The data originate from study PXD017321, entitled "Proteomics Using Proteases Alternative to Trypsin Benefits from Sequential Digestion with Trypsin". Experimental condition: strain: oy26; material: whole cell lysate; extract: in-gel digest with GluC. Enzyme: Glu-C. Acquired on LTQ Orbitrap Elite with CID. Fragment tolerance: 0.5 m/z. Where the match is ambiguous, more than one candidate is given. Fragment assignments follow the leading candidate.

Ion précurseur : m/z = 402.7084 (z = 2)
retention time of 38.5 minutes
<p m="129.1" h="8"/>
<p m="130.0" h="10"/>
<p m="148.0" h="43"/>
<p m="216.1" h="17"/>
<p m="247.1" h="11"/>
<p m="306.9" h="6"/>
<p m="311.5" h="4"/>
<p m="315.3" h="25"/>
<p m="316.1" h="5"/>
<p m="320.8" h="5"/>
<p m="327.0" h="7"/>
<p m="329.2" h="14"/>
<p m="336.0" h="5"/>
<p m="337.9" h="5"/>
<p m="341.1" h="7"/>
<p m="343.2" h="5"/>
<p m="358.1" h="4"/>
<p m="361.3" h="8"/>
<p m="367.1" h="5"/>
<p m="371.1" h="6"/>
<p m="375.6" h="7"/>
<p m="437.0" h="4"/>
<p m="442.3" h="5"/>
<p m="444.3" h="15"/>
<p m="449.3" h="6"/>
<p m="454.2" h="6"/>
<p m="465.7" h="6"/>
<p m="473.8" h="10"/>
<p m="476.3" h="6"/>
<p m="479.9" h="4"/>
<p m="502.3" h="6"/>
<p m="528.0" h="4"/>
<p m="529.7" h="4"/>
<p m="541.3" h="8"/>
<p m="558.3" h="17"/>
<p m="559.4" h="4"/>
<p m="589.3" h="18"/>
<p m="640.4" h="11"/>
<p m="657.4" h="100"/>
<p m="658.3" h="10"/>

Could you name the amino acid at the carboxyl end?
That is glutamate (E).

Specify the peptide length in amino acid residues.
Residue count: 7.

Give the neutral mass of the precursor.
Result 803.402 Da; calc: (m/z − 1.00728) × 2.

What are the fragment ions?
* 148.0 = y1
* 247.1 = y2
* 361.3 = y3
* 476.3 = y4
* 589.3 = y5
* 216.1 = b2
* 329.2 = b3
* 444.3 = b4
* 558.3 = b5
* 657.4 = b6
* 343.2 = y3-18
* 541.3 = b5-17
* 640.4 = b6-17
* 559.4 = b5 isotope
* 658.3 = b6 isotope

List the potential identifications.
SKLDNVE
Assignment confidence: confident, 99%

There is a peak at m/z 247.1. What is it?
At m/z 247.1 the ion is y2, which denotes the last 2 residues (VE), charge 1+.

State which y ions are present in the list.
y1, y2, y3, y4 and y5.

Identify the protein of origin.
ATP synthase subunit 5, mitochondrial (atp5, O74479), residues 55 to 61.

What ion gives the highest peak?
m/z 657.4 = b6; the first 6 residues (SKLDNV), charge 1+.